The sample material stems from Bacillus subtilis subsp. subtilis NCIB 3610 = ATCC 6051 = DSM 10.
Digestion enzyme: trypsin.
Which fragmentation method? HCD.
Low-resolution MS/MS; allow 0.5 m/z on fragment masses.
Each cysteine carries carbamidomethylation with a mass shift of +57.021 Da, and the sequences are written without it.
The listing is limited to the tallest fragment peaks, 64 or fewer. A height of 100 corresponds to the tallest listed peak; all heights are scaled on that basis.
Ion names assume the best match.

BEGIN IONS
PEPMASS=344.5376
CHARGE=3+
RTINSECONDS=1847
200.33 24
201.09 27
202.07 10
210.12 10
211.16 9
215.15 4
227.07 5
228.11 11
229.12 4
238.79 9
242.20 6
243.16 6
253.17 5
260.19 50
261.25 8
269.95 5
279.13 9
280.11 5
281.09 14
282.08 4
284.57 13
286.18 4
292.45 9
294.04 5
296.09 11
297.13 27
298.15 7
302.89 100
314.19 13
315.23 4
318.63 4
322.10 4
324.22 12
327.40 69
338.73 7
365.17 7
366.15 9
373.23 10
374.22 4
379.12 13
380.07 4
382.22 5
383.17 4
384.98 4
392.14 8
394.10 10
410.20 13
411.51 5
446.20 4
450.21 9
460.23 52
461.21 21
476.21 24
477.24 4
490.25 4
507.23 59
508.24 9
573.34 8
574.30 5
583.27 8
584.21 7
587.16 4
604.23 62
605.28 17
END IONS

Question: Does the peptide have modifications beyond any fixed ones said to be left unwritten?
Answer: No, none to report.

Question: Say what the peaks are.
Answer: y(3) +FRK at 450.21; y(4) +G at 507.23; y(5) +P at 604.23; b(2) +QV at 228.11; b(2)-H2O at 210.12; b(3)-H2O at 297.13; y(5) 2+ or y(2) at 302.89; y(4) isotope at 508.24; y(5) isotope at 605.28

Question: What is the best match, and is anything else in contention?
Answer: QVSIPGFRK (confidence 99%)

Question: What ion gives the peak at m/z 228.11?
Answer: Ion b(2) is the peak at m/z 228.11: the first 2 residues (QV), charge 1+.